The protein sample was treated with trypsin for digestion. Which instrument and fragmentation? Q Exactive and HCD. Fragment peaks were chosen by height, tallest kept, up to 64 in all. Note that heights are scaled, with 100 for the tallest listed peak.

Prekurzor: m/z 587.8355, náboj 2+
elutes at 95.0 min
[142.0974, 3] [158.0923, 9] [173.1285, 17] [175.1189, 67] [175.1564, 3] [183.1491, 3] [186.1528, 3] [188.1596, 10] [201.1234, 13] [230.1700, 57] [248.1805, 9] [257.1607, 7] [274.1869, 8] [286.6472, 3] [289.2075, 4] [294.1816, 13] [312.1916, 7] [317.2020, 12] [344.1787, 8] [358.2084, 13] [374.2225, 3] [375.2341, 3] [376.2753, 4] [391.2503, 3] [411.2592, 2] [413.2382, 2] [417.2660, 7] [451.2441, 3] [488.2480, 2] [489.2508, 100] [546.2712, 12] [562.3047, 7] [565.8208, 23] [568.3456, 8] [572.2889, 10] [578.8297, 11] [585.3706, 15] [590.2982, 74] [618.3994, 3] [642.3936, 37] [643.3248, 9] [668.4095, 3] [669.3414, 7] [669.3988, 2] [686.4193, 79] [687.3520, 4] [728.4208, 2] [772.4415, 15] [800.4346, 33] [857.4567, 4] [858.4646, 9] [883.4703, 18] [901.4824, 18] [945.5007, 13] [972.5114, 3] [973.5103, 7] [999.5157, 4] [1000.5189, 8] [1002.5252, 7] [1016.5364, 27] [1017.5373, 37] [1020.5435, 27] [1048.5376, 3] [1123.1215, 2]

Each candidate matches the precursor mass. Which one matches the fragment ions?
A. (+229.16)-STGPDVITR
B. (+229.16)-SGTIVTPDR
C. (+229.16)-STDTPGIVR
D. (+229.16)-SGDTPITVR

Answer: D
Number of matched b and y ions: 4 for A, 5 for B, 6 for C and 13 for D.

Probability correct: 99%
What each peak is: 158.0923: y1-NH3+; 173.1285: TV-CO internal; 175.1189: y1+; 201.1234: TV internal; 230.1700: tag ion; 257.1607: y2-NH3+; 274.1869: y2+; 289.2075: a1+; 294.1816: TPI-H2O internal; 312.1916: TPI internal; 317.2020: b1+; 358.2084: y3-NH3+; 374.2225: b2+; 375.2341: y3+; 411.2592: PITV internal; 413.2382: TPIT internal; 489.2508: b3+; 562.3047: a4+; 568.3456: y5-NH3+; 572.2889: b4-H2O+; 578.8297: parent-H2O++; 585.3706: y5+; 590.2982: b4+; 668.4095: y6-H2O+; 669.3414: b5-H2O+; 669.3988: y6-NH3+; 686.4193: y6+; 687.3520: b5+; 772.4415: a6+; 800.4346: b6+; 858.4646: y8+; 883.4703: b7-H2O+; 901.4824: b7+